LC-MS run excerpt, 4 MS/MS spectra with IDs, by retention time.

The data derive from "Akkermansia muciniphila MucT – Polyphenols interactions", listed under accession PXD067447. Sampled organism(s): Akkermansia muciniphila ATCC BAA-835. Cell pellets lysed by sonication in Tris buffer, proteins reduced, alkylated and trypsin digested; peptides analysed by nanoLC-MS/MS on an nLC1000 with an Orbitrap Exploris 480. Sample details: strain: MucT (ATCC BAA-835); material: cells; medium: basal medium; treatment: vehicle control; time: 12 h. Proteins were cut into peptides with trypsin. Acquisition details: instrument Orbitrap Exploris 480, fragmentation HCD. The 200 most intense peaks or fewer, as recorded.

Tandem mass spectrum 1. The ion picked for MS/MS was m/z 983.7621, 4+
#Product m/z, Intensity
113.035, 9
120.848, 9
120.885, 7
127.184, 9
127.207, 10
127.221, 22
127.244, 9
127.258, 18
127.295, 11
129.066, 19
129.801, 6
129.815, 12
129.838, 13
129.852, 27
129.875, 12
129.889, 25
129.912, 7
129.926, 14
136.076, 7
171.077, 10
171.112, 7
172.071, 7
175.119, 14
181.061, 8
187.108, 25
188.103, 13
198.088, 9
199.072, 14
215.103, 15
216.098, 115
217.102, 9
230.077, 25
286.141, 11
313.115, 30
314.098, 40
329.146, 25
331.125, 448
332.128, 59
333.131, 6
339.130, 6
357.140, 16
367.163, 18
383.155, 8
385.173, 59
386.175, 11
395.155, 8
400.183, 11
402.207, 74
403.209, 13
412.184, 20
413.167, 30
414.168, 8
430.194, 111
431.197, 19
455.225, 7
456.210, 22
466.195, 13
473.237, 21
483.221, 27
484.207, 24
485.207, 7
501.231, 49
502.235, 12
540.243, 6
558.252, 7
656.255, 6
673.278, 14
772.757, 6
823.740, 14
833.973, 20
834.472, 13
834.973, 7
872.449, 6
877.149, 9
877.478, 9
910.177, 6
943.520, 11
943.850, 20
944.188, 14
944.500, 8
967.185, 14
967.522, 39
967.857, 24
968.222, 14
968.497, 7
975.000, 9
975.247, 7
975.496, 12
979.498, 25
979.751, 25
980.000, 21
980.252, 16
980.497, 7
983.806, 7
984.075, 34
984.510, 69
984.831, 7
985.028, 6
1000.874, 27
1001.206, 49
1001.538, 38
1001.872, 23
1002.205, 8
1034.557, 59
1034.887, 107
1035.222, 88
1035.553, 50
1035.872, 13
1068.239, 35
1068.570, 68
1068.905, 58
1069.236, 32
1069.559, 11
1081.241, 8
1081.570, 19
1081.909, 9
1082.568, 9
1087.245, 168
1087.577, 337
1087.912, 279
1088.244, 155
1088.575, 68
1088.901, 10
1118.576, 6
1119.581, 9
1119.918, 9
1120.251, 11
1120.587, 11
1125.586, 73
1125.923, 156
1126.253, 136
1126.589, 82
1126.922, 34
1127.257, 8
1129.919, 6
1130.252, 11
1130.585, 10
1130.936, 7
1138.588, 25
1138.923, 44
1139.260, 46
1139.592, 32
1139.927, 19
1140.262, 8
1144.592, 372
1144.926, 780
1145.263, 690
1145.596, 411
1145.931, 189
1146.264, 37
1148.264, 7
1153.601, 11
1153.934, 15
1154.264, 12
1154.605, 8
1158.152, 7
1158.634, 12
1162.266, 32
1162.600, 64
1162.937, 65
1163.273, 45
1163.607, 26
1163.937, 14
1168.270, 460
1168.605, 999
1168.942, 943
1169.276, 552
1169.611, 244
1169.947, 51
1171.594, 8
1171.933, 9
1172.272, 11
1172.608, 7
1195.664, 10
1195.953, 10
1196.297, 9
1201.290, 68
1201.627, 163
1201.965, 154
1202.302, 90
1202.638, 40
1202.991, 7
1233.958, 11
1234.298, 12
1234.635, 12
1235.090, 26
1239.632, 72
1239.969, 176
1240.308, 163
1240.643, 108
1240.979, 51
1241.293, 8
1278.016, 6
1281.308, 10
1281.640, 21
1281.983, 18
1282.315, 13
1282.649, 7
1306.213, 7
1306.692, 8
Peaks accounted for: y1 +R 175.119; y16^2 833.973; y21^2 1158.152; y26^3 943.520; y27^3 +A 967.185; y28^3 +T 1000.874; y29^3 +T 1034.557; y30^3 +T 1068.239; y31^3 +G 1087.245; y32^3 +D 1125.586; y33^3 +G 1144.592; y34^3 +A 1168.270; y35^3 +V 1201.290; y36^3 +D 1239.632; b2 +TN 216.098; b3 +D 331.125; b4 +V 430.194; b5 +A 501.231; b6 +G 558.252; b7 +D 673.278; b31^3 1035.872; y18-H2O^2 967.522; y24-NH3^2 1306.213; b2-H2O 198.088; b2-NH3 199.072; b3-H2O 313.115; b3-NH3 314.098; b4-H2O 412.184; b4-NH3 413.167; b5-H2O 483.221; b5-NH3 484.207; b6-H2O 540.243; b7-NH3 656.255; a2 188.103; a5 473.237; prec-NH3^4 979.498; internal AG 129.066; internal VA 171.112; internal DV-CO 187.108; internal DV 215.103; internal ND 230.077; internal DVA 286.141; internal NDV 329.146; internal NDVA 400.183; imm. Y 136.076; b2 M+1 217.102; b3 M+1 332.128; b3 M+2 333.131; b4-NH3 M+1 414.168; b4 M+1 431.197; b5-NH3 M+1 485.207; b5 M+1 502.235; y16^2 M+1 834.472; y16^2 M+2 834.973; y26^3 M+1 943.850; y26^3 M+2 944.188; prec-NH3^4 M+1 979.751; prec-NH3^4 M+2 980.000; prec-NH3^4 M+3 980.252; y28^3 M+1 1001.206; y28^3 M+2 1001.538; y28^3 M+3 1001.872; y29^3 M+1 1034.887; y29^3 M+2 1035.222; y29^3 M+3 1035.553; y30^3 M+1 1068.570; y30^3 M+2 1068.905; y30^3 M+3 1069.236; y31^3 M+1 1087.577; y31^3 M+2 1087.912; y31^3 M+3 1088.244; y32^3 M+1 1125.923; y32^3 M+2 1126.253; y32^3 M+3 1126.589; y33^3 M+1 1144.926; y33^3 M+2 1145.263; y33^3 M+3 1145.596; y34^3 M+1 1168.605; y34^3 M+2 1168.942; y34^3 M+3 1169.276; y35^3 M+1 1201.627; y35^3 M+2 1201.965; y35^3 M+3 1202.302; y36^3 M+1 1239.969; y36^3 M+2 1240.308; y36^3 M+3 1240.643
Assignment: TNDVAGDGTTTATVLAESIYREGLRNVTAGANPISLQR
Reliability: very likely
Calculated mass: 3931.0035 Da
Share of listed intensity explained: 81%
Precursor neutral mass: 3931.019 Da

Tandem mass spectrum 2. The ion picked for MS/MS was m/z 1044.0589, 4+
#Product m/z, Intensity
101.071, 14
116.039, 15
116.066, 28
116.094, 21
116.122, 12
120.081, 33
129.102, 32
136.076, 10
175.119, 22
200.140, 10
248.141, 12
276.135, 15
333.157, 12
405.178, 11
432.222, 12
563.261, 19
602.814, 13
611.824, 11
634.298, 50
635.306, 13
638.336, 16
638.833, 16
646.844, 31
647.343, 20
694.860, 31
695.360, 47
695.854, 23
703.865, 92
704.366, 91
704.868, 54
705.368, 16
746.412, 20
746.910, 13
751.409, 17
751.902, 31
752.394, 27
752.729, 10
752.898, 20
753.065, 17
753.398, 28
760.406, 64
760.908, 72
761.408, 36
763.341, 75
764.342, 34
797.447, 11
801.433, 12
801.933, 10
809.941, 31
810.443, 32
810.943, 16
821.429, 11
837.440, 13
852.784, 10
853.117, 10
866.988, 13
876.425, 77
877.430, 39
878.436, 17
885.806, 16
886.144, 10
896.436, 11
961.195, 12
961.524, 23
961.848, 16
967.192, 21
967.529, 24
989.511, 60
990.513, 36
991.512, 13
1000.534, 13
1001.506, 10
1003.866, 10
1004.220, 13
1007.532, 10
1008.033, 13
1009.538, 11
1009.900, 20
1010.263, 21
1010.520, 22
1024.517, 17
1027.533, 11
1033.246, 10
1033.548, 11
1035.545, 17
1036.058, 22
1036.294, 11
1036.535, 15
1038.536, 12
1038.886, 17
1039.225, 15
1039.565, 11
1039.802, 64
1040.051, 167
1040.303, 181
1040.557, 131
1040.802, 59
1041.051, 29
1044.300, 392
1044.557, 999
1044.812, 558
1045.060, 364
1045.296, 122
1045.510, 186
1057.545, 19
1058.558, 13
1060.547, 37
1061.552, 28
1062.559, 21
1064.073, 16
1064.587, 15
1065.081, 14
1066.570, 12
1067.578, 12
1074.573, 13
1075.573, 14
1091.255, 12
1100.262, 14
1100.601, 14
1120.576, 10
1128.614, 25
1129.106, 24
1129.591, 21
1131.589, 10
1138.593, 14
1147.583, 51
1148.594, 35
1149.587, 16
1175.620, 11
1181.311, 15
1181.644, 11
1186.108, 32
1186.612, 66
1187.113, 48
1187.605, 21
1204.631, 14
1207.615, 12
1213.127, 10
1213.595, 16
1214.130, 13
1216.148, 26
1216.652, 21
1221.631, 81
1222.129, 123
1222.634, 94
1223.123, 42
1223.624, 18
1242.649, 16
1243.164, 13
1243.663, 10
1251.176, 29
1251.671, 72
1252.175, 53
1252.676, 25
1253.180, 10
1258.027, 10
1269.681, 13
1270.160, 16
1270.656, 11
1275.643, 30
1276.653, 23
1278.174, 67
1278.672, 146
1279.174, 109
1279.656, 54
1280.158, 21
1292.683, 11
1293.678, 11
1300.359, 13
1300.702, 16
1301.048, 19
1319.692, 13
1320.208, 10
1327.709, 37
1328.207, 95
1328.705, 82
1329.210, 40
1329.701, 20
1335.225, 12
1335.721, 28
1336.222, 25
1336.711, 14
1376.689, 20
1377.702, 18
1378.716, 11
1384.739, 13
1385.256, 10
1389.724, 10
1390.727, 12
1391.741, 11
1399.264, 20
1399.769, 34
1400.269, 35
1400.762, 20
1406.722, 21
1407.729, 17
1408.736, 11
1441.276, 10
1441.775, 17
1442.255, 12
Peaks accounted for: y1 +R 175.119; y3 +QE 432.222; y4 +M 563.261; y5 +A 634.298; y6 +E 763.341; y7 +L 876.425; y8 +L 989.511; y9 +A 1060.547; y10 +S 1147.583; y11 +Q 1275.643; y12 +T 1376.689; y18^2 1007.532; y19^2 +I 1064.073; y21^2 +DE 1186.108; y23^2 +LA 1278.174; y24^2 +V 1327.709; y26^2 +NI 1441.276; b2 +QF 276.135; b3 +E 405.178; b6 +FIR 821.429; b9 +GPV 1074.573; b10 +F 1221.631; b11 +A 1292.683; b11^2 646.844; b12 +N 1406.722; b12^2 703.865; b13^2 +I 760.406; b14^2 +V 809.941; b22^2 1251.176; b24^2 +PA 1335.225; b25^2 +K 1399.264; b27^3 +TQ 1009.538; b9-NH3 1057.545; b10-NH3^2 602.814; b11-NH3^2 638.336; b12-H2O^2 694.860; b12-NH3^2 695.360; b13-H2O^2 751.409; b13-NH3^2 751.902; b14-NH3^2 801.433; b22-NH3^2 1242.649; a1 101.071; a2 248.141; prec-NH3^4 1039.802; prec^3 1391.741; internal AK 200.140; internal FAN 333.157; imm. F 120.081; y5 M+1 635.306; b11-NH3^2 M+1 638.833; b11^2 M+1 647.343; b12^2 M+1 704.366; b12^2 M+2 704.868; b12^2 M+3 705.368; b13^2 M+1 760.908; b13^2 M+2 761.408; y6 M+1 764.342; b14-NH3^2 M+1 801.933; b14^2 M+1 810.443; b14^2 M+2 810.943; y7 M+1 877.430; y7 M+2 878.436; y8 M+1 990.513; y8 M+2 991.512; y18^2 M+1 1008.033; prec-NH3^4 M+1 1040.051; prec-NH3^4 M+2 1040.303; prec-NH3^4 M+3 1040.557; y9 M+1 1061.552; y9 M+2 1062.559; b9 M+1 1075.573; y10 M+1 1148.594; y21^2 M+1 1186.612; y21^2 M+2 1187.113; y21^2 M+3 1187.605; b10 M+1 1222.634; b22^2 M+1 1251.671; b22^2 M+2 1252.175; b22^2 M+3 1252.676; y11 M+1 1276.653; y23^2 M+1 1278.672; y23^2 M+2 1279.174; b11 M+1 1293.678; y24^2 M+1 1328.207; y24^2 M+2 1328.705; y24^2 M+3 1329.210; b24^2 M+1 1335.721; b24^2 M+2 1336.222; y12 M+1 1377.702; y12 M+2 1378.716; b25^2 M+1 1399.769; b25^2 M+2 1400.269; b25^2 M+3 1400.762; b12 M+1 1407.729; b12 M+2 1408.736; y26^2 M+1 1441.775
Assignment: QFEFIRGPVFANIVLADEINRAPAKTQSALLEAMQER
Reliability: near certain
Calculated mass: 4172.1841 Da
Share of listed intensity explained: 46%
Precursor neutral mass: 4172.206 Da

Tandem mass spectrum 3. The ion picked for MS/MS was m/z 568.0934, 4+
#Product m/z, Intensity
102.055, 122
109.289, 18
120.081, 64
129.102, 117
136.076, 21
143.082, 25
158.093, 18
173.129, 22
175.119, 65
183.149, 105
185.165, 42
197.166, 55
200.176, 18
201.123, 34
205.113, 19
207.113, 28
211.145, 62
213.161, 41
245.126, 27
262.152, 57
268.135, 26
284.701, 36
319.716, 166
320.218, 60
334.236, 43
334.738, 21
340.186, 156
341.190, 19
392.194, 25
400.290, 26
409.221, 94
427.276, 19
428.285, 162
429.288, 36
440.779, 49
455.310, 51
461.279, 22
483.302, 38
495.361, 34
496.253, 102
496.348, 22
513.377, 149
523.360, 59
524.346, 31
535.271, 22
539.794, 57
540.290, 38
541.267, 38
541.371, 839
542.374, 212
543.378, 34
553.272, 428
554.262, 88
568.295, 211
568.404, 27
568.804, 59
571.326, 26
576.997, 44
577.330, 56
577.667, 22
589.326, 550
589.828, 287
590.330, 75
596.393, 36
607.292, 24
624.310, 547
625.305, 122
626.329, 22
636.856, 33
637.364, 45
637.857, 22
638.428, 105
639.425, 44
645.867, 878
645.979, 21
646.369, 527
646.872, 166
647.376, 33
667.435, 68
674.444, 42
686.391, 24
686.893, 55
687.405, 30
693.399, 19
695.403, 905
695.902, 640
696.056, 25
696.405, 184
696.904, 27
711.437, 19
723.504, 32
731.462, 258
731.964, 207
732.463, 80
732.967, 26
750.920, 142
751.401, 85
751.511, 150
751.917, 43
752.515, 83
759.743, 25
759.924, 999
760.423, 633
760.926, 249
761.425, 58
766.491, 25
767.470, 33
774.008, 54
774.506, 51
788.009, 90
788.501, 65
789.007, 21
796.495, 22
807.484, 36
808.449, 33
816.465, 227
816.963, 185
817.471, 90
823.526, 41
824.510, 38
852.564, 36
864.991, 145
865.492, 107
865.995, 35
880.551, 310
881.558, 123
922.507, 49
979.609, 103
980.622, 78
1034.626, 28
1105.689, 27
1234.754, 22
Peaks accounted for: y1 +R 175.119; y2 +S 262.152; y3 +F 409.221; y3^2 205.113; y4 +S 496.253; y5 +G 553.272; y6 +A 624.310; y10^2 539.794; y11^2 +V 589.326; y12^2 +I 645.867; y13^2 +V 695.403; y14^2 +E 759.924; y15^2 +L 816.465; y16^2 +P 864.991; y16^3 576.997; b4 428.285; b5 +L 541.371; b6 +P 638.428; b6^2 319.716; b7 +L 751.511; b8 +E 880.551; b8^2 440.779; b9 +V 979.609; b11^2 +IV 596.393; b12^2 +R 674.444; b13^2 +N 731.462; b14^2 +I 788.009; b15^2 +A 823.526; y1-NH3 158.093; y2-NH3 245.126; y3-NH3 392.194; y5-H2O^2 268.135; y6-NH3 607.292; y12-H2O^2 636.856; y12-NH3^2 637.364; y13-H2O^2 686.391; y13-NH3^2 686.893; y14-H2O^2 750.920; y14-NH3^2 751.401; b2-NH3 211.145; b5-H2O 523.360; b5-NH3 524.346; a2 200.176; a4 400.290; a5 513.377; internal AA 143.082; internal SI-CO 173.129; internal VI-CO 185.165; internal SI 201.123; internal VI 213.161; internal PLE 340.186; internal IVRN 483.302; imm. E 102.055; imm. F 120.081; b6^2 M+1 320.218; internal PLE M+1 341.190; b4 M+1 429.288; y10^2 M+1 540.290; b5 M+1 542.374; b5 M+2 543.378; y16^3 M+1 577.330; y16^3 M+2 577.667; y11^2 M+1 589.828; y11^2 M+2 590.330; y12^2 M+1 646.369; y12^2 M+2 646.872; y12^2 M+3 647.376; y13^2 M+1 695.902; y13^2 M+2 696.405; y13^2 M+3 696.904; b13^2 M+1 731.964; b13^2 M+2 732.463; b13^2 M+3 732.967; b7 M+1 752.515; y14^2 M+1 760.423; y14^2 M+2 760.926; y14^2 M+3 761.425; y15^2 M+1 816.963; y15^2 M+2 817.471; y16^2 M+1 865.492; y16^2 M+2 865.995; b8 M+1 881.558
Assignment: KVSILPLEVIVRNIAAGSFSR
Reliability: near certain
Calculated mass: 2268.3318 Da
Share of listed intensity explained: 86%
Precursor neutral mass: 2268.344 Da

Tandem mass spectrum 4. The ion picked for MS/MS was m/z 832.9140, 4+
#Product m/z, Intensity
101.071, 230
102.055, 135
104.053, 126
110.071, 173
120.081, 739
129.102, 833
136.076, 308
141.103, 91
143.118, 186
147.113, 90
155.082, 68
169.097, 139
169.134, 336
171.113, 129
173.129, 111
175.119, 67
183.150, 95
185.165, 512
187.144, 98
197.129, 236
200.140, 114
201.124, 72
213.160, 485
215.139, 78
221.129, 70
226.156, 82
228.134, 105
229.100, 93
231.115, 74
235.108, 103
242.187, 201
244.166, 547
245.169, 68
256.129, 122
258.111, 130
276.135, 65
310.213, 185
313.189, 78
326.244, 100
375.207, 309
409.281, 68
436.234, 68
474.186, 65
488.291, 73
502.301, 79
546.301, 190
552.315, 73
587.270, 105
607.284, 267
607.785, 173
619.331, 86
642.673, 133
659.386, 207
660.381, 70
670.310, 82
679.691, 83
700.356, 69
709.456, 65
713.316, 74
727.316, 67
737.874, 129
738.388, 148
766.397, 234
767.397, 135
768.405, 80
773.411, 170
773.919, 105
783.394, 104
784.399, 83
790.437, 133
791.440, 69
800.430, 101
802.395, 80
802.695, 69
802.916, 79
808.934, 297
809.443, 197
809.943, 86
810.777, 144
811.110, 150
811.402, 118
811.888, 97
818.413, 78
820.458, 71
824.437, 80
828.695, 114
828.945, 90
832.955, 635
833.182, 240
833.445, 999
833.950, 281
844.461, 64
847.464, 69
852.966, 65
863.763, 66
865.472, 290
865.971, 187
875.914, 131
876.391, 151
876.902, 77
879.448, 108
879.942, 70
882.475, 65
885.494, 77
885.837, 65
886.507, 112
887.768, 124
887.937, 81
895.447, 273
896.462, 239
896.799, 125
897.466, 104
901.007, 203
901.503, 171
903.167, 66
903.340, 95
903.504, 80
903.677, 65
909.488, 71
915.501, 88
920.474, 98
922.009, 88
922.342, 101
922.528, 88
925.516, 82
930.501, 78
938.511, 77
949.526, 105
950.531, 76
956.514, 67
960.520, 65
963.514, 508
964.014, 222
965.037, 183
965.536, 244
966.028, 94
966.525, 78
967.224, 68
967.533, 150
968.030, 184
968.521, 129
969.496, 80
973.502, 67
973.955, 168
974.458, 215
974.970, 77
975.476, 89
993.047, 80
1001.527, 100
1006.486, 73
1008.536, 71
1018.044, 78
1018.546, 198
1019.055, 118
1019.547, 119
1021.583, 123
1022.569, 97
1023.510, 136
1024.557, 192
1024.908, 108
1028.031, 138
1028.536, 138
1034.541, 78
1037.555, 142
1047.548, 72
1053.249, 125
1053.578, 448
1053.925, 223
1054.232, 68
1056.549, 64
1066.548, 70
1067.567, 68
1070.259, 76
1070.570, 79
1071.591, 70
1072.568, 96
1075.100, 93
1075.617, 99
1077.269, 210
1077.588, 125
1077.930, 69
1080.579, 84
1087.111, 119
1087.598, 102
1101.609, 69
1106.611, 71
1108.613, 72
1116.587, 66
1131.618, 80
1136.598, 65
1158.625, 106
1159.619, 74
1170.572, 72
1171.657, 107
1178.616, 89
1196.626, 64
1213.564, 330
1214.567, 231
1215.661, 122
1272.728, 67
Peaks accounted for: y1 +K 147.113; y2 +P 244.166; y3 +M 375.207; y4 +I 488.291; y5 +M 619.331; y6 +F 766.397; y7 +E 895.447; y8 +Q 1023.510; y9 +F 1170.572; b2 +VL 213.160; b3 +P 310.213; b4 +V 409.281; y1-H2O 129.102; y2-H2O 226.156; a2 185.165; internal PMMN 474.186; internal PMMNI 587.270; internal PVPMMN 670.310; internal PMMNII 700.356; imm. Q 101.071; imm. E 102.055; imm. M 104.053; imm. H 110.071; imm. F 120.081; y2 M+1 245.169; y6 M+1 767.397; y6 M+2 768.405
Assignment: VLPVPMMNIINGGAHSDSPIDFQEFMIMPK
Reliability: very likely
Calculated mass: 3327.6164 Da
Share of listed intensity explained: 21%
Precursor neutral mass: 3327.627 Da